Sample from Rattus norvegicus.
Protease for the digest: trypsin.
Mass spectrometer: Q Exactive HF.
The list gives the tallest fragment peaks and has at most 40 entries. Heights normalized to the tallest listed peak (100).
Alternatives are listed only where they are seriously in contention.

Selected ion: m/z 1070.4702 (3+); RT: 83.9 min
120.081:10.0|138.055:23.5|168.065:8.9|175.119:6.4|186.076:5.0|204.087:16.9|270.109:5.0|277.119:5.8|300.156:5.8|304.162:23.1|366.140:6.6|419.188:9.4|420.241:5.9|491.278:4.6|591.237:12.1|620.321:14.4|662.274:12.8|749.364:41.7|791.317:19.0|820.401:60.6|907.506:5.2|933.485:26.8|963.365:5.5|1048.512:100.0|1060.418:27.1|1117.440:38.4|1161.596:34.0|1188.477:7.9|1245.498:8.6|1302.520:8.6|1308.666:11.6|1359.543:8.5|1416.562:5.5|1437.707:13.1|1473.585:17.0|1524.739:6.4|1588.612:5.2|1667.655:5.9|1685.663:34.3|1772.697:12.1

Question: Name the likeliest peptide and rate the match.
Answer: (+304.21)-DAEEALDIFESPDGGGGGAGPGDEAGDDER
Reliability: 0.99
Competing matches: none in contention

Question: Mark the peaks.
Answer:
* 120.081 = imm. F
* 175.119 = y1+
* 270.109 = PDG internal
* 277.119 = FE internal
* 300.156 = ALD internal
* 304.162 = y2+
* 419.188 = y3+
* 420.241 = b1+
* 491.278 = b2+
* 591.237 = y5+
* 620.321 = b3+
* 662.274 = y6+
* 749.364 = b4+
* 791.317 = y7+
* 820.401 = b5+
* 933.485 = b6+
* 963.365 = y9+
* 1048.512 = b7+
* 1060.418 = y10+
* 1117.440 = y11+
* 1161.596 = b8+
* 1188.477 = y12+
* 1245.498 = y13+
* 1302.520 = y14+
* 1308.666 = b9+
* 1359.543 = y15+
* 1416.562 = y16+
* 1437.707 = b10+
* 1473.585 = y17+
* 1524.739 = b11+
* 1588.612 = y18+
* 1667.655 = y19-H2O+
* 1685.663 = y19+
* 1772.697 = y20+